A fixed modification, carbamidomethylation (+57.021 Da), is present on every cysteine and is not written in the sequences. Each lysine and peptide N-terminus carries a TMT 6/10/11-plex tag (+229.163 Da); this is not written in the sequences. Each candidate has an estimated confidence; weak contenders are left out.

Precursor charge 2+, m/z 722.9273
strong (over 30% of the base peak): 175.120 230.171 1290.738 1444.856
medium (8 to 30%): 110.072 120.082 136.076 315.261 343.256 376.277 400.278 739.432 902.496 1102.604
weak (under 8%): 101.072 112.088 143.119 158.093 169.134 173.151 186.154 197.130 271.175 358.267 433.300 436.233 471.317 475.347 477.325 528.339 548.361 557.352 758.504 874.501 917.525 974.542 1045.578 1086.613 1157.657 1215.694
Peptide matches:
#1 IGAGPGGYIAAIR, 99%
Theoretical neutral mass: 1443.8401 Da
Intensity explained: 68%
Bonds covered: 9 of 12
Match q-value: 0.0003
From protein: Dihydrolipoyl dehydrogenase (odhL, P52992)
Taxon: Cupriavidus necator
Peptide ends: one end was not made by the enzyme
Order not shown by the fragments: P5-G7, I9-A10
Fragment ions:
112.088 R-NH3 immonium
136.076 Y immonium
158.093 y1-NH3
175.120 y1
230.171 tag ion
271.175 y2-NH3
315.261 a1
343.256 b1
400.278 b2
471.317 b3
528.339 b4
739.432 b7
874.501 a8
902.496 b8
917.525 y9
974.542 y10
1045.578 y11
1086.613 b10
1102.604 y12
1157.657 b11
1444.856 precursor

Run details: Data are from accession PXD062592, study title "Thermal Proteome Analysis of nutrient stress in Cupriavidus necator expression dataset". The sample under study is from Cupriavidus necator H16. Conditions of this sample: strain: H16; material: cells. Enzyme: trypsin. Instrument = Q Exactive. Charge deconvolution was applied to those fragments whose charge was readable.